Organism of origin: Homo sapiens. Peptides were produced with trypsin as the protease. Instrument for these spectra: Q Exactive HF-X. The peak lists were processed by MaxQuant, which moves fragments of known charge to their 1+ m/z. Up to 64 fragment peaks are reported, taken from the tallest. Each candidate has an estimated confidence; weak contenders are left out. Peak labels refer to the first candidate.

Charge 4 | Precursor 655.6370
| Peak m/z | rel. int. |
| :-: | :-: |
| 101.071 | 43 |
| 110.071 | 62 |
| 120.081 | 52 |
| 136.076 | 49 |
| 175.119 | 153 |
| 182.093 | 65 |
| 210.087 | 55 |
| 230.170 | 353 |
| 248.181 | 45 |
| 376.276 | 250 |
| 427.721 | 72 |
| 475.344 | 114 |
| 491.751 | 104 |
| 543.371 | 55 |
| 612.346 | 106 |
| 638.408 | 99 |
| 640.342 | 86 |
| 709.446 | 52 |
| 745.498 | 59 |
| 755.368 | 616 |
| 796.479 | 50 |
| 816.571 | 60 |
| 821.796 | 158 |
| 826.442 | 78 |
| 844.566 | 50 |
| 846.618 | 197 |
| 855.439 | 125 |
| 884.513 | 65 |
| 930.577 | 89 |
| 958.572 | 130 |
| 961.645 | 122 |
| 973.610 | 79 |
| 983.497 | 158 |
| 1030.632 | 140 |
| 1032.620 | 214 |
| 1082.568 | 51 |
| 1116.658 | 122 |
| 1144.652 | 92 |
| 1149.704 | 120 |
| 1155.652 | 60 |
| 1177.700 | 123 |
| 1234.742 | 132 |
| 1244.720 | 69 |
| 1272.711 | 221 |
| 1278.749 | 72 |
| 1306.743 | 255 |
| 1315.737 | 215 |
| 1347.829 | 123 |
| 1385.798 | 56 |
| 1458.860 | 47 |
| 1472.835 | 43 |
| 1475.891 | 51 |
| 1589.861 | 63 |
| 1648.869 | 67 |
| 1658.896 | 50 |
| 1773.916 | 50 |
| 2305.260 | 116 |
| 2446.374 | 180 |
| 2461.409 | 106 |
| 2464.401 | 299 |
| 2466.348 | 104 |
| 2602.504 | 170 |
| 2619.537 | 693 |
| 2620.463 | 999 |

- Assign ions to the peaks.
  y1 +K[TMT6plex] = 376.276, y3 +LK[TMT6plex] = 846.618, y4 +D = 961.645, y7 +SAD = 1234.742, y8 +L = 1347.829, y9 +Q = 1475.891, b4 = 958.572, b5 +W = 1144.652, b6 +Q = 1272.711, b7 +L = 1385.798, b8 +S = 1472.835, b10 +AD = 1658.896, b11 +D = 1773.916, y9-17 = 1458.860, a4 = 930.577, a5 = 1116.658, a6 = 1244.720, p = 2619.537, Imm-Q = 101.071, cleaved tag = 230.170

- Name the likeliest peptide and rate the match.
  [TMT6plex]-EK[TMT6plex]NQWQLSADDLK[TMT6plex]K[TMT6plex] (99%)

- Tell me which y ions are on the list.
  y1, y3, y4, y7, y8 and y9.

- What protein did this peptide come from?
  2',3'-cyclic-nucleotide 3'-phosphodiesterase (CNP, P09543), residues 163 to 176.

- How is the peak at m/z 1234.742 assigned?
  That's y7 at m/z 1234.742, in other words the last 7 residues (SADDLKK), charge 1+.